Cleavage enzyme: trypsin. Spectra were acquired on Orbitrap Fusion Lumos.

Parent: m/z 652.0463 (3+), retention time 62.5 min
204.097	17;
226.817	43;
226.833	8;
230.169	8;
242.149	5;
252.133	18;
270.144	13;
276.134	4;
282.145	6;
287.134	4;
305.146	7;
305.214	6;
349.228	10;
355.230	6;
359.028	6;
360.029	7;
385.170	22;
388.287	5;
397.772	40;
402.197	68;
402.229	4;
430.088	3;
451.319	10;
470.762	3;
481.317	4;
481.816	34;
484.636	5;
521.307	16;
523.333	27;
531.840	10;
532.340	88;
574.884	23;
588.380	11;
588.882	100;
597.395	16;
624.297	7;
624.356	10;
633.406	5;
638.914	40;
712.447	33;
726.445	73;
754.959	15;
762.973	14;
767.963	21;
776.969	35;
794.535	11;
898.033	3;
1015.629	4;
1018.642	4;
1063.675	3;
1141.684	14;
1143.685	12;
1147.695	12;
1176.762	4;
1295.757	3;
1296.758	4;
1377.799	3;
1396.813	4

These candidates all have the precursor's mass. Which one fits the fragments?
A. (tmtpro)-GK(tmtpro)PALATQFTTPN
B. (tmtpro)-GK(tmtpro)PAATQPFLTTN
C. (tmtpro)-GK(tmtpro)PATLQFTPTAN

Option C. Looking at matched b and y ions, we get 3 for A, 3 for B and 12 for C.

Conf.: almost certain, 99%
Matched peaks: 204.097: y2+, 305.146: y3+, 402.197: y4+, 794.535: b2+, 397.772: b2++, 481.816: b4++, 1063.675: b5+, 532.340: b5++, 1176.762: b6+, 588.882: b6++, 726.445: b8++, 776.969: b9++, 287.134: y3-H2O+, 385.170: y4-NH3+, 523.333: b5-H2O++, 767.963: b9-H2O++, 242.149: internal LQ, 252.133: internal PAT-H2O, 270.144: internal PAT, 276.134: internal QF, 305.214: cleaved tag